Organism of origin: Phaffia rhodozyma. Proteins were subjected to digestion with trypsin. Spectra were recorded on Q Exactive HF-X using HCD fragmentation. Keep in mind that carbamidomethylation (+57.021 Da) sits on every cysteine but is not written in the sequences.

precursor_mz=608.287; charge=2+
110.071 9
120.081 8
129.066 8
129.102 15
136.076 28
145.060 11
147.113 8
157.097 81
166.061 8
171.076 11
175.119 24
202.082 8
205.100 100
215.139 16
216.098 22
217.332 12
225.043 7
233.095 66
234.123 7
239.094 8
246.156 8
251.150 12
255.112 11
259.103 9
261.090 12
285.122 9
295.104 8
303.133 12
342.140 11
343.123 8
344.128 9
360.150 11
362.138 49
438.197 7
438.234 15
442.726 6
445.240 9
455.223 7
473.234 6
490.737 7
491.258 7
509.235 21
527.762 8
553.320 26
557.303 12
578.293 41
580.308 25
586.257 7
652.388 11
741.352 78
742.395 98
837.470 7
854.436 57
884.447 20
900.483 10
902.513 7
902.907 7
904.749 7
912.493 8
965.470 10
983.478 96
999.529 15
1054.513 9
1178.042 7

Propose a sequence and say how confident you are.
TMEIYSNTTR
P(correct): 0.99
Alternatives: none found

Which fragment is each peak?
Imm-Y	136.076
y1	175.119
int(SN)	202.082
a2	205.100
int(NT)	216.098
b2	233.095
int(ME)	261.090
b3-H2O	344.128
b3	362.138
y4	491.258
y5	578.293
y6	741.352
y7	854.436
y8-H2O	965.470
y8	983.478

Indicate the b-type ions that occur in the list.
b2 and b3.

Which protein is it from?
Replication factor C subunit 4 (A0A0F7SGF5), residues 144 to 153.